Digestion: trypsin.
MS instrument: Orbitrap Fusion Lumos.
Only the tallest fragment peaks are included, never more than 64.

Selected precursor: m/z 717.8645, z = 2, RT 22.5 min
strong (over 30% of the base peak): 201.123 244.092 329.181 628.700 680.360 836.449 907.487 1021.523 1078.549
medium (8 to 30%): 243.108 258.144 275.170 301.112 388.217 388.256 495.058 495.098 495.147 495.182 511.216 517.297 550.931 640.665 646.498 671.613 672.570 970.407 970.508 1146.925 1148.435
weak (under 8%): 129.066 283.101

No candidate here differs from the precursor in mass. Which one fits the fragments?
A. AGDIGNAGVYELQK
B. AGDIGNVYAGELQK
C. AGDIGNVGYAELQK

A; AGDIGNAGVYELQK.

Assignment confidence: 0.99
Matched peaks: 275.170 y2 | 388.256 y3 | 517.297 y4 | 680.360 y5 | 836.449 y7 | 907.487 y8 | 1021.523 y9 | 1078.549 y10 | 129.066 b2 | 244.092 b3 | 258.144 y2-NH3 | 511.216 b6-NH3 | 243.108 internal GNA